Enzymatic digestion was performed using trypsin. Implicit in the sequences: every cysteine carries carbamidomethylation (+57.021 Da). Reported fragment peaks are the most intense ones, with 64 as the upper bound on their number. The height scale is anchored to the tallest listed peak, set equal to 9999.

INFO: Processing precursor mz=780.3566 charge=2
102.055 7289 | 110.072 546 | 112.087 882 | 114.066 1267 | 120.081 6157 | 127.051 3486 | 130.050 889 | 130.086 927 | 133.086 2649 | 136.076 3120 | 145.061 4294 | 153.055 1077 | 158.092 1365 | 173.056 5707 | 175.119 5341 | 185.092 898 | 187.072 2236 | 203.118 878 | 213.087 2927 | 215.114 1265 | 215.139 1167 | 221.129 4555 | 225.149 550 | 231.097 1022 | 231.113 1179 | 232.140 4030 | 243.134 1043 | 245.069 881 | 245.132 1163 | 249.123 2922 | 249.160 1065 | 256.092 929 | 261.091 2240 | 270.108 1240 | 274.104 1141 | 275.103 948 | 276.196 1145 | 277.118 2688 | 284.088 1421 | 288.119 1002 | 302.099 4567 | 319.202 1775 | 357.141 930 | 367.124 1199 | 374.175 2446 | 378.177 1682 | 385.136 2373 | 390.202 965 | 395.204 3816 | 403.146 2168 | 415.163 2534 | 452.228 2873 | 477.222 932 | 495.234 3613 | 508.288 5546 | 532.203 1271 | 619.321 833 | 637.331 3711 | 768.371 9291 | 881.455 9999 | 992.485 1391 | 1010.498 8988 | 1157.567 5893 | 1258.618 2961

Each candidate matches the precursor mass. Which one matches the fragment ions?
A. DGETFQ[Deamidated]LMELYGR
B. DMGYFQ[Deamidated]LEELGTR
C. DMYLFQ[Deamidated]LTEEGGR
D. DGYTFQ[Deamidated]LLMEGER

Select A (DGETFQ[Deamidated]LMELYGR).

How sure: 99%
Fragment ions:
881.455  y7+
768.371  y6+
1010.498  y8+
102.055  Imm-E
120.081  Imm-F
1157.567  y9+
173.056  b2+
508.288  y4+
175.119  y1+
302.099  b3+
221.129  internal-TF-CO
145.061  a2+
232.140  y2+
395.204  y3+
637.331  y5+
136.076  Imm-Y
1258.618  y10+
213.087  internal-ET-H2O
249.123  internal-TF
277.118  internal-FQ[Deamidated]
374.175  internal-Q[Deamidated]LM
385.136  b4-H2O+
261.091  internal-ME
187.072  internal-GE
403.146  b4+
378.177  y3-NH3+
284.088  b3-H2O+
992.485  y8-H2O+
158.092  y1-NH3+
532.203  b5-H2O+
215.114  y2-NH3+
270.108  internal-GET-H2O
231.113  internal-TF-H2O
215.139  internal-Q[Deamidated]L-CO
245.132  internal-LM
274.104  a3+
243.134  internal-Q[Deamidated]L
231.097  internal-ET
288.119  internal-GET
390.202  internal-FQ[Deamidated]L
112.087  Imm-R-NH3
619.321  y5-H2O+